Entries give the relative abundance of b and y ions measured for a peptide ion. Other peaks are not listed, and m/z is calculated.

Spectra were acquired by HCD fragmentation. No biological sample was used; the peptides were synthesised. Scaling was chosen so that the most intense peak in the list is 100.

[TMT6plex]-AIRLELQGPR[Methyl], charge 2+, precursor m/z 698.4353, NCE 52
189.135	50	y_1
286.187	8	y_2
301.207	100	b_1
343.209	8	y_3
406.763	13	b_5(2+)
414.291	42	b_2
463.305	3	b_6(2+)
471.267	3	y_4
570.393	9	b_3
584.352	8	y_5
713.394	3	y_6
812.519	8	b_5
826.478	3	y_7
925.603	6	b_6
1053.662	3	b_7

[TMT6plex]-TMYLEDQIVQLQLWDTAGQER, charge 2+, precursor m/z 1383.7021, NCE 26
489.242	25	y_4
625.322	25	b_3
661.326	100	y_6
738.406	25	b_4
776.353	50	y_7
867.448	25	b_5
962.433	25	y_8
982.475	100	b_6
1075.517	25	y_9
1223.618	25	b_8
1316.659	25	y_11
1322.686	25	b_9

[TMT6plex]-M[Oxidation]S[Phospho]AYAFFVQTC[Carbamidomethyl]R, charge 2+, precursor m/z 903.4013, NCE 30
175.119	39	y_1
335.150	13	y_2
377.206	39	b_1
436.197	26	y_3
544.204	15	b_2
564.256	32	y_4
663.324	23	y_5
778.304	18	b_4
810.393	44	y_6
957.461	45	y_7
996.410	12	b_6
1028.498	66	y_8
1143.478	9	b_7
1191.562	55	y_9
1242.547	11	b_8
1262.599	100	y_10
1429.597	13	y_11

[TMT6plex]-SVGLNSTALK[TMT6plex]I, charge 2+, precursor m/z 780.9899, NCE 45
317.202	100	b_1
416.271	32	b_2
473.292	55	b_3
489.360	32	y_2
586.376	20	b_4
602.444	14	y_3
673.481	9	y_4
700.419	20	b_5
715.443	1	b_10(2+)
774.529	4	y_5
787.451	12	b_6
861.561	4	y_6
888.499	13	b_7
959.536	9	b_8
975.604	3	y_7
1072.620	4	b_9
1145.709	1	y_9
1244.778	1	y_10

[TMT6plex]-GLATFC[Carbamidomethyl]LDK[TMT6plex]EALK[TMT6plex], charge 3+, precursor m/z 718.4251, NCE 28
287.192	3	b_1
376.276	9	y_1
400.276	7	b_2
471.313	2	b_3
489.360	4	y_2
523.852	100	y_5(2+)
560.397	8	y_3
572.361	4	b_4
581.366	5	y_6(2+)
689.440	5	y_4
732.918	8	b_9(2+)
791.457	3	y_9(2+)
797.439	11	b_10(2+)
832.958	5	b_11(2+)
841.981	4	y_10(2+)
877.500	8	y_11(2+)
889.500	6	b_12(2+)
1107.571	14	b_8

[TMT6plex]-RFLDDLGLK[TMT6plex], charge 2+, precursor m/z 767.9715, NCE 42
376.276	99	y_1
381.229	3	b_4(2+)
386.271	66	b_1
438.742	6	b_5(2+)
489.360	17	y_2
533.340	12	b_2
546.381	40	y_3
646.424	13	b_3
659.465	66	y_4
761.451	100	b_4
774.492	31	y_5
876.478	96	b_5
889.519	9	y_6
989.562	3	b_6
1002.603	6	y_7
1046.583	7	b_7
1149.672	10	y_8
1159.667	7	b_8

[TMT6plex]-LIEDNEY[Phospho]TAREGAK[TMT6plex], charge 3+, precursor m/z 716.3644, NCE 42
343.254	100	b_1
376.276	38	y_1
395.243	7	y_5(2+)
430.761	10	y_6(2+)
447.313	14	y_2
456.338	41	b_2
481.285	6	y_7(2+)
504.334	47	y_3
585.381	25	b_3
602.800	10	y_8(2+)
633.377	34	y_4
700.408	50	b_4
724.343	18	y_10(2+)
757.858	3	b_10(2+)
781.856	6	y_11(2+)
814.451	21	b_5
860.515	2	y_6
902.919	6	y_13(2+)
943.493	22	b_6
1186.523	3	b_7

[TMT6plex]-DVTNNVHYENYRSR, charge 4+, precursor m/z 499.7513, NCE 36
175.119	8	y_1
262.151	7	y_2
291.161	1	y_4(2+)
345.197	23	b_1
348.183	8	y_5(2+)
375.513	32	y_8(3+)
408.535	3	y_9(3+)
412.704	10	y_6(2+)
444.266	36	b_2
494.236	72	y_7(2+)
505.267	2	b_7(2+)
545.313	23	b_3
562.765	100	y_8(2+)
581.315	1	y_4
612.299	15	y_9(2+)
659.356	43	b_4
669.321	10	y_10(2+)
695.358	4	y_5
726.342	6	y_11(2+)
773.399	42	b_5
776.866	4	y_12(2+)
824.401	5	y_6
826.400	2	y_13(2+)
872.468	8	b_6
987.464	5	y_7

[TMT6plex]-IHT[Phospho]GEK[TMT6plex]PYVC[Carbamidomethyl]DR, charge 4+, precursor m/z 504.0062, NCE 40
175.119	62	y_1
240.660	30	b_2(2+)
275.126	1	y_4(2+)
290.146	6	y_2
331.167	5	b_3(2+)
343.254	100	b_1
359.678	6	b_4(2+)
405.184	29	y_6(2+)
424.199	8	b_5(2+)
450.177	31	y_3
480.313	43	b_2
549.245	47	y_4
575.293	3	b_10(3+)
583.813	45	y_7(2+)
602.828	4	b_6(2+)
648.334	11	y_8(2+)
676.845	35	y_9(2+)
712.308	40	y_5
809.361	72	y_6

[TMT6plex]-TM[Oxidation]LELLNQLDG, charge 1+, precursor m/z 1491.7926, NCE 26
331.218	5	b_1
478.253	8	b_2
591.337	11	b_3
720.380	44	b_4
772.420	2	y_7
833.464	64	b_5
946.548	100	b_6
1060.591	57	b_7
1188.650	79	b_8
1301.734	68	b_9
1416.761	100	b_10

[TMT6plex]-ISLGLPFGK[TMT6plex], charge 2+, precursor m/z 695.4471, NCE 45
343.254	65	b_1
376.276	20	y_1
430.286	63	b_2
433.297	43	y_2
543.370	38	b_3
580.366	18	y_3
600.392	100	b_4
677.418	97	y_4
713.476	21	b_5
790.502	9	y_5
847.524	12	y_6

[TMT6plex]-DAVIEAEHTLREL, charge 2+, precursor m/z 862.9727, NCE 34
345.197	100	b_1
416.234	62	b_2
417.246	19	y_3
515.303	81	b_3
530.330	12	y_4
547.788	24	b_8(2+)
598.311	26	b_9(2+)
628.387	38	b_4
631.377	13	y_5
654.854	10	b_10(2+)
732.904	31	b_11(2+)
757.429	41	b_5
768.436	50	y_6
797.425	33	b_12(2+)
828.466	21	b_6
897.479	8	y_7
957.509	51	b_7
968.516	42	y_8
1094.568	6	b_8
1097.559	29	y_9
1210.643	32	y_10
1309.711	19	y_11
1380.748	28	y_12

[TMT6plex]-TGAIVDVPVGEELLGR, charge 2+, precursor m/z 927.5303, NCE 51
175.119	44	y_1
232.140	17	y_2
331.218	38	b_1
345.224	11	y_3
388.239	75	b_2
458.309	15	y_4
459.276	100	b_3
572.361	43	b_4
587.351	7	y_5
671.429	10	b_5
773.415	2	y_7
786.456	57	b_6
885.524	4	b_7
969.536	3	y_9
1068.605	4	y_10